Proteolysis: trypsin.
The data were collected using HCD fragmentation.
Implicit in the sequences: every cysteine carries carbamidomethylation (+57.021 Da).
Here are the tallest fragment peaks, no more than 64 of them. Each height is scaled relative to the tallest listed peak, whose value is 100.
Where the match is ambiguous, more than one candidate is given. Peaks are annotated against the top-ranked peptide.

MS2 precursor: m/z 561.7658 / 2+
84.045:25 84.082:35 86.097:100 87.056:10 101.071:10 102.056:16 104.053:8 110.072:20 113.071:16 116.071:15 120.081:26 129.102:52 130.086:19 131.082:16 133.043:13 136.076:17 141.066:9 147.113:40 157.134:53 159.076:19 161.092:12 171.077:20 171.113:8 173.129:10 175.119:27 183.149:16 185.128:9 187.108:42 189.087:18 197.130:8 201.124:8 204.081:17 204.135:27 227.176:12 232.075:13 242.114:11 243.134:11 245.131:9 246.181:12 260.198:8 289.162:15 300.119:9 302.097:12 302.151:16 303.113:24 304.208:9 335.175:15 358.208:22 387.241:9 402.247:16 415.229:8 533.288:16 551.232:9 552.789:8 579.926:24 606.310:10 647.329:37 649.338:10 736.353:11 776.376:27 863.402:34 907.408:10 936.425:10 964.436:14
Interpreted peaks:
175.119,y1 +R
289.162,y2 +N
402.247,y3 +L
533.288,y4 +M
647.329,y5 +N
776.376,y6 +E
863.402,y7 +S
159.076,b2 +AS
141.066,b2-H2O
242.114,b3-H2O
131.082,a2
84.045,immonium E-H2O
86.097,immonium L/I
87.056,immonium N
102.056,immonium E
104.053,immonium M
Best match: ASTSENMLNR
Confidence in the match: 0.99
Alternatives: none
Mods: none | Formula: C43H75N15O18S | Matched intensity: 32% | Bond coverage: 8 of 9 | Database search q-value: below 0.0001 | Order not shown by the fragments: A1-S2